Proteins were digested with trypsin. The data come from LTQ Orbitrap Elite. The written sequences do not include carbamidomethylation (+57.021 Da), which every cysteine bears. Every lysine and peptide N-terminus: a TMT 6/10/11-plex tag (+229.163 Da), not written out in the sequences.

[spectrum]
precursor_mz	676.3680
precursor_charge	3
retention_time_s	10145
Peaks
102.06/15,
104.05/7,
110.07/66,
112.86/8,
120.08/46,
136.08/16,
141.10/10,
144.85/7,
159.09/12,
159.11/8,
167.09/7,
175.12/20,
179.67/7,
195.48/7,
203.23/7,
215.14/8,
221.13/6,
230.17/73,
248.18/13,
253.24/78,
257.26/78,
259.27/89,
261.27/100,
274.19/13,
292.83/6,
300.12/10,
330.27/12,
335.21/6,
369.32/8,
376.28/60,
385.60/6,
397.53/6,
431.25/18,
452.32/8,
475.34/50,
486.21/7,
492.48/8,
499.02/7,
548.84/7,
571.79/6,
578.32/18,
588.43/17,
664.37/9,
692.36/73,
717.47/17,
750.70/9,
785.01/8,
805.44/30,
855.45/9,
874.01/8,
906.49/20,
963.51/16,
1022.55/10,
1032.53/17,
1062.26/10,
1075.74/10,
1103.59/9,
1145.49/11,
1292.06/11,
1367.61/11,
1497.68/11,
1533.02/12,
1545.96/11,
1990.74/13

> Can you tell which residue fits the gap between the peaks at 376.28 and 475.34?
The residue matching the gap of 99.06 is valine (V), residue mass 99.07.

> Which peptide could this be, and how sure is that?
SNFNITGSMEELVK - 0.99

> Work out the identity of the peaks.
| m/z | ion |
|---|---|
| 102.06 | E immonium |
| 104.05 | M immonium |
| 120.08 | F immonium |
| 230.17 | intact tag |
| 376.28 | y1 |
| 431.25 | b2 |
| 475.34 | y2 |
| 578.32 | b3 |
| 588.43 | y3 |
| 664.37 | a4 |
| 692.36 | b4 |
| 717.47 | y4 |
| 805.44 | b5 |
| 906.49 | b6 |
| 963.51 | b7 |
| 1032.53 | b8-H2O |
| 1103.59 | y8-H2O |

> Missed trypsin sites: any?
The peptide contains none.

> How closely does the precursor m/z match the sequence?
The deviation from the calculated m/z of 676.3676 is +0.5 ppm.

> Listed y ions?
y1, y2, y3 and y4.

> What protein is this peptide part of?
Long-chain-fatty-acid--CoA ligase (MGAL_10B018154, A0A8B6BMF4), residues 599 to 612; the same sequence is also encoded elsewhere (other genes: 1).